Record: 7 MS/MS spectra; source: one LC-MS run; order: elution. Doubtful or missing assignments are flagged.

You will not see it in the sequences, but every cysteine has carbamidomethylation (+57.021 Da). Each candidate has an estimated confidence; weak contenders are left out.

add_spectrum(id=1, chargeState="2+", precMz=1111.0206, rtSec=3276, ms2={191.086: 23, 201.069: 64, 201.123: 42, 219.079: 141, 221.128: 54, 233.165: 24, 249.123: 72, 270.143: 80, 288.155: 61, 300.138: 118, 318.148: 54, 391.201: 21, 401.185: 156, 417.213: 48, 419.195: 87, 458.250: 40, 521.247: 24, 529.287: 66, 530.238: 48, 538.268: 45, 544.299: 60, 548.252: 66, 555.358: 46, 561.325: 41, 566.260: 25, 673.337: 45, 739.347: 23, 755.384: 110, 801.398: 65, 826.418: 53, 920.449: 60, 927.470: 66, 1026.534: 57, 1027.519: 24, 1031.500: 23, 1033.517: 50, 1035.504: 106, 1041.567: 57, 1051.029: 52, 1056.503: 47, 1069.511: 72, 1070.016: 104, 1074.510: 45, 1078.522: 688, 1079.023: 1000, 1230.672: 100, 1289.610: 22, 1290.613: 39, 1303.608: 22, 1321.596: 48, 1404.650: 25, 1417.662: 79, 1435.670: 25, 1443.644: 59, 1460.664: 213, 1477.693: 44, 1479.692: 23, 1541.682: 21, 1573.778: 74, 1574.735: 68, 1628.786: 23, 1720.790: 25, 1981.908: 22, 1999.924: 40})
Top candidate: MSVTFIGNNTCIQEM(+15.99)FRR as its M+1 isotope
Estimated confidence: 0.85
Ion assignments: 191.09 a2; 201.07 b2-H2O; 219.08 b2; 300.14 b3-H2O; 318.15 b3; 391.20 a4; 401.19 b4-H2O; 419.20 b4; 538.27 a5; 548.25 b5-H2O; 561.33 y4-CH4SO; 566.26 b5; 1078.52 parent-CH4SO²⁺; 1079.02 parent-CH4SO²⁺ M+1; 1321.60 b12-NH3; 1477.69 y12-CH4SO; 1541.68 y12; 1981.91 b17-CH4SO

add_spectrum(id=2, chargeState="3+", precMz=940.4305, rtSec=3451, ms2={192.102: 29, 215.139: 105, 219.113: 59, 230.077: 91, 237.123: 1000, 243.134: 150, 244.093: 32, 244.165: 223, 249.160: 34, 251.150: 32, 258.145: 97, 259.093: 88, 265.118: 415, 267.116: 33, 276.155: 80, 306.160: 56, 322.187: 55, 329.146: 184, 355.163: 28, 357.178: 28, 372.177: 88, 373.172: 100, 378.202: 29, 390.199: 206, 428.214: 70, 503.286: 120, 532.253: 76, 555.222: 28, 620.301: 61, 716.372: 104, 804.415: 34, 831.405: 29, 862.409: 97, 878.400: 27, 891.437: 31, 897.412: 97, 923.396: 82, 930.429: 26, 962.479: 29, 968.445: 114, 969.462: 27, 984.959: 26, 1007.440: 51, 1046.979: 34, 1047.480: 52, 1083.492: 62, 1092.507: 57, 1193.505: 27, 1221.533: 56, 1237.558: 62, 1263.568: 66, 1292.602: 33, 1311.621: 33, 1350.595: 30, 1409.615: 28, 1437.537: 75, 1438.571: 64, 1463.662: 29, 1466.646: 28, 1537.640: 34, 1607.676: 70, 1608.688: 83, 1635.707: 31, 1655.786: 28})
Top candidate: unidentified

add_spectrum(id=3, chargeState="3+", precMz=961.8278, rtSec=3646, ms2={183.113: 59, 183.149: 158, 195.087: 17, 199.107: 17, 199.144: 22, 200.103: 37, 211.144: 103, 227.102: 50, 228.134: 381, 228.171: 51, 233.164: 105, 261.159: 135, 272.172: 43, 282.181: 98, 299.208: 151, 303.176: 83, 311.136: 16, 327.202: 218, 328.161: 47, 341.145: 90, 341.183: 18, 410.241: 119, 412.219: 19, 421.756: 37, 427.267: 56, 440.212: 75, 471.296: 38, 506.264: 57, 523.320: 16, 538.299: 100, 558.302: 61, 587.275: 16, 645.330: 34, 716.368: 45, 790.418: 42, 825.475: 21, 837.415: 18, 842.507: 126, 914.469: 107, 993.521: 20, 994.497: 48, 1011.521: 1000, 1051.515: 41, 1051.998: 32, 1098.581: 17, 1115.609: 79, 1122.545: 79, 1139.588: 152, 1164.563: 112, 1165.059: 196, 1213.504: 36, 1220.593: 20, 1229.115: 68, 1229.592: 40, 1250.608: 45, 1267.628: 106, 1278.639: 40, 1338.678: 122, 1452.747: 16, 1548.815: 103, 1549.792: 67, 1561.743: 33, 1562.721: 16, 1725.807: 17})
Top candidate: GAVVVKPEN(+0.98)VFYFSGGDGTDAVLMRPR as its M+1 isotope
Estimated confidence: 0.70
Other contenders: GAVVVKPENVFYFSGGDGTDAVLMRPR as its M+2 isotope, probability 0.20
Ion assignments for the first candidate: 228.13 b3; 272.17 y2; 299.21 a4; 327.20 b4; 421.76 y7²⁺; 558.30 y10²⁺; 716.37 y14²⁺; 825.48 y7-NH3; 842.51 y7; 994.50 y18²⁺; 1052.00 y19²⁺; 1098.58 y10-NH3; 1115.61 y10; 1165.06 y21²⁺; 1220.59 y22-NH3²⁺; 1229.12 y22²⁺; 1278.64 y23²⁺; 1561.74 y15-NH3

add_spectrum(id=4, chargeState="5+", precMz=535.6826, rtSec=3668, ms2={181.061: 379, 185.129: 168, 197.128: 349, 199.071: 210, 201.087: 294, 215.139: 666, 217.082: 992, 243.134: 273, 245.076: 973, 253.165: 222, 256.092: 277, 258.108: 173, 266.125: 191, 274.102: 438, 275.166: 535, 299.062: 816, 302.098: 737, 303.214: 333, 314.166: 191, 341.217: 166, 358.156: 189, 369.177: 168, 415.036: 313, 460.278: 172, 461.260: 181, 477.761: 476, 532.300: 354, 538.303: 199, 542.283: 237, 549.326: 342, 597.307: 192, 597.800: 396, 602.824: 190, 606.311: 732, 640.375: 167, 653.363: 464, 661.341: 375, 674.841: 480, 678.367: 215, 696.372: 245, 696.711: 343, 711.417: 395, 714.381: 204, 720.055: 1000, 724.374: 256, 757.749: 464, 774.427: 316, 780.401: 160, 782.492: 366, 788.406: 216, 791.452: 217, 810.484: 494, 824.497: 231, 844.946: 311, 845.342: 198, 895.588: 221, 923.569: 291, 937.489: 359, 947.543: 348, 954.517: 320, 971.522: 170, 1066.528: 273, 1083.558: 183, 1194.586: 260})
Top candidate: TGDELAELRLQVHQEYLEAFRR as its M+1 isotope
Estimated confidence: 0.99
Ion assignments: 185.13 internal-LA; 201.09 internal-AE; 215.14 internal-EL-CO; 217.08 internal-DE-CO; 243.13 internal-EL; 245.08 internal-DE; 256.09 b3-H2O; 258.11 internal-QE; 266.13 internal-HQ; 274.10 b3; 275.17 y4²⁺; 302.10 internal-GDE; 341.22 internal-LQV; 460.28 y3-H2O; 461.26 y3-NH3; 477.76 y7²⁺; 532.30 y4-NH3; 542.28 y8²⁺; 549.33 y4; 597.31 y9-H2O²⁺; 597.80 y9-NH3²⁺; 606.31 y9²⁺; 653.36 y15³⁺; 661.34 y5-NH3; 674.84 y10²⁺; 678.37 y5; 696.37 y16³⁺; 696.71 y16³⁺ M+1; 720.06 y17³⁺; 724.37 y11²⁺; 757.75 y18³⁺; 774.43 y6-NH3; 788.41 y12²⁺; 791.45 y6; 844.95 y13²⁺; 937.49 y7-NH3; 954.52 y7; 1066.53 y8-NH3; 1083.56 y8; 1194.59 y9-NH3

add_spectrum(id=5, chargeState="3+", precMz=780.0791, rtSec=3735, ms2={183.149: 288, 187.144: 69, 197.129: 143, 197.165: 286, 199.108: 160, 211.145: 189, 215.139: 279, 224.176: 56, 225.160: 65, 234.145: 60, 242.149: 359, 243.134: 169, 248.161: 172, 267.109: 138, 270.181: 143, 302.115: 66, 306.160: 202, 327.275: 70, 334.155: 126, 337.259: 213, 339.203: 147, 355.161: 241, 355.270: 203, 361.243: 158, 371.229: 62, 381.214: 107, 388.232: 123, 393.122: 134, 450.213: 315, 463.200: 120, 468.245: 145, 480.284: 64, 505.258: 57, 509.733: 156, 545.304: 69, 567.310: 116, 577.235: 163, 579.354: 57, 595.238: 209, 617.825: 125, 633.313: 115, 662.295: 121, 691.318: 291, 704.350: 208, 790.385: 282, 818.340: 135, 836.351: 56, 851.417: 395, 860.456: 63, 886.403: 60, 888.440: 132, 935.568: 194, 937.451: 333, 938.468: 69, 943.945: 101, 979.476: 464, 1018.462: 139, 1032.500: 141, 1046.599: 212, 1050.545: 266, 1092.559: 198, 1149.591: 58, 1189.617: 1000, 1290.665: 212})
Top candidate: EHNVDPGSVTLAAPEQLVVFSK as its M+1 isotope
Estimated confidence: 0.90
Ion assignments: 234.15 y2; 267.11 b2; 381.21 y3; 463.20 b4-NH3; 480.28 y4; 509.73 b10-H2O²⁺; 577.24 b5-H2O; 579.35 y5; 595.24 b5; 818.34 b8-H2O; 836.35 b8; 1018.46 b10-H2O; 1046.60 y9

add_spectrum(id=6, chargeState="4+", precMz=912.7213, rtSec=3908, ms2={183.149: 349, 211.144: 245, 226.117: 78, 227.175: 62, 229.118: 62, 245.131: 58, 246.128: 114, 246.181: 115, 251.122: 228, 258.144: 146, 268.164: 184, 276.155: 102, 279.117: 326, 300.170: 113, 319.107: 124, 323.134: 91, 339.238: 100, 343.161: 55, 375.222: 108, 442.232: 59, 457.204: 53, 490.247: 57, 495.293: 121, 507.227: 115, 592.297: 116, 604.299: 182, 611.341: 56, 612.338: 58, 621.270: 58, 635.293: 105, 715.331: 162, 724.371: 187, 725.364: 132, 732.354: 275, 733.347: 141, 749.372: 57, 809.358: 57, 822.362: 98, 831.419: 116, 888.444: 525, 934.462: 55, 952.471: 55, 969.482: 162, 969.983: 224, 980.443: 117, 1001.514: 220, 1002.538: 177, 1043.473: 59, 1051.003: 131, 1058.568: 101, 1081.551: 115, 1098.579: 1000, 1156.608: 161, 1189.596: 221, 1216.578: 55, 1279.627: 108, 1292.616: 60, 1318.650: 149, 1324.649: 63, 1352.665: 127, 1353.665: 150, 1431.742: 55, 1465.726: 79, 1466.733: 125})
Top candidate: MFLDNKPLVSASPHAGSNAYLLGYPLGVQNDVEK as its M+3 isotope
Estimated confidence: 0.98
Ion assignments: 183.15 internal-PL-CO; 211.14 internal-PL; 227.18 internal-LL; 229.12 internal-LD; 251.12 a2; 258.14 y2-H2O; 268.16 internal-PLG; 276.16 y2; 279.12 b2; 339.24 internal-KPL; 343.16 internal-LDN; 375.22 y3; 457.20 internal-VQND; 490.25 y4; 495.29 internal-PLGVQ; 507.23 b4; 604.30 y5; 621.27 b5; 715.33 y6-NH3; 732.35 y6; 749.37 b6; 831.42 y7; 888.44 y8; 969.48 b19²⁺; 969.98 b19²⁺ M+1; 1001.51 y9; 1051.00 b20²⁺; 1058.57 b9; 1081.55 y10-NH3; 1098.58 y10; 1318.65 y12; 1431.74 y13

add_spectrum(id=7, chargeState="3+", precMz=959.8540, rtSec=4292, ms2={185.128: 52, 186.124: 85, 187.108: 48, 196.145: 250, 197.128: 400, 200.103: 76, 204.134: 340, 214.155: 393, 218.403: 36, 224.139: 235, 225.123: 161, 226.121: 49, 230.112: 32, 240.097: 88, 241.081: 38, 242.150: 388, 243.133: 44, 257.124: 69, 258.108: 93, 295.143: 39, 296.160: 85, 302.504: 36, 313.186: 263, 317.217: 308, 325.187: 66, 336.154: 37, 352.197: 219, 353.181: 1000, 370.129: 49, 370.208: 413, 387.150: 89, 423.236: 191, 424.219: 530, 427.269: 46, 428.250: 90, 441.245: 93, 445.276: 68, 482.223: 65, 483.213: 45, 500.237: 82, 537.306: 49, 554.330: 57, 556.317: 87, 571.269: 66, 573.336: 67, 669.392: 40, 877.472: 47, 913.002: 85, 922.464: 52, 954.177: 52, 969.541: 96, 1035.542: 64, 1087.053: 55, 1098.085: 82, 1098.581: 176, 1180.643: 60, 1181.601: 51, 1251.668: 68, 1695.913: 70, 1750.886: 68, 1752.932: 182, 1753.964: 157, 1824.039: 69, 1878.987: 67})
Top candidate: QLQALQEELAGPVAEREQ(+0.98)SLLQQLGK
Estimated confidence: 0.80
Ion assignments: 185.13 internal-AL; 186.12 y2-H2O; 187.11 y2-NH3; 197.13 internal-PV; 200.10 internal-QA; 204.13 y2; 214.16 a2; 224.14 b2-H2O; 225.12 b2-NH3; 230.11 internal-QE-CO; 240.10 internal-QE-H2O; 242.15 b2; 243.13 internal-EL; 257.12 internal-QQ; 258.11 internal-QE; 313.19 internal-LQA; 317.22 y3; 325.19 internal-AGPV; 352.20 b3-H2O; 353.18 b3-NH3; 370.21 b3; 387.15 internal-QEE; 423.24 b4-H2O; 424.22 b4-NH3; 427.27 y4-H2O; 428.25 y4-NH3; 441.25 b4; 445.28 y4; 500.24 internal-LQEE; 537.31 b5-NH3; 554.33 b5; 556.32 y5-NH3; 573.34 y5; 669.39 y6-NH3; 877.47 y16²⁺; 913.00 y17²⁺; 922.46 b8-H2O; 954.18 parent-NH3³⁺; 969.54 y18²⁺; 1035.54 b9-H2O; 1098.58 y20²⁺; 1181.60 b11; 1753.96 y16

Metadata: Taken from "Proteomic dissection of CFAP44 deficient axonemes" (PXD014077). Source organism: Leishmania mexicana MHOM/GT/2001/U1103. Experimental condition: strain: MHOM/GT/2001/U1103 Cas9 T7; material: flagellar skeletons (axonemes) of promastigotes; genotype: parental (Cas9 T7); extract: detergent- and salt-insoluble flagellar skeleton fraction. Cleaved with trypsin. Precursors were fragmented using HCD; instrument: Q Exactive.